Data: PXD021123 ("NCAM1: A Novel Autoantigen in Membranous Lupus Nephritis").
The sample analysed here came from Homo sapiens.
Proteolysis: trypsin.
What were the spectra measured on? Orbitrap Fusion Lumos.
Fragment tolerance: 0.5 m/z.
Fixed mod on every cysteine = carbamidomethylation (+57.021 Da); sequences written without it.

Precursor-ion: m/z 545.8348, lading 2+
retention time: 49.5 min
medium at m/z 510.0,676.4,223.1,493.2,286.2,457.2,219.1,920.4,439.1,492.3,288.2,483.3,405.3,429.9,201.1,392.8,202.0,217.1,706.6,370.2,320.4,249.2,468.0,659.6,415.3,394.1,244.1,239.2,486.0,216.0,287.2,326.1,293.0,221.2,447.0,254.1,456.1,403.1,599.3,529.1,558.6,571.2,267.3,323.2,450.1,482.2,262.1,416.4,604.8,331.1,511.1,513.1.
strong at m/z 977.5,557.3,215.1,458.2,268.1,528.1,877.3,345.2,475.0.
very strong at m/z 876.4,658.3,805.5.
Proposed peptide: LTAFTVIGIR
Match confidence: high, 99%
PTMs: none
Monoisotopic mass: 1089.6546 Da
Precursor mass error: +0.4 ppm
Intensity explained: 54%
Backbone bonds with an ion: 8 of 9
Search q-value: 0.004
From protein: Complement C5 (C5, P01031)
Location: 1144-1153
Peak annotations: y(8) at 876.4 | y(6) at 658.3 | y(7) at 805.5 | y(9) at 977.5 | y(5) at 557.3 | b(2) at 215.1 | y(4) at 458.2 | b(3)-18 at 268.1 | y(8) 13C at 877.3 | y(3) at 345.2 | b(3) at 286.2 | y(8)^2+ at 439.1 | y(2) at 288.2 | a(4) at 405.3 | y(8)-18^2+ at 429.9 | b(4)-18 at 415.3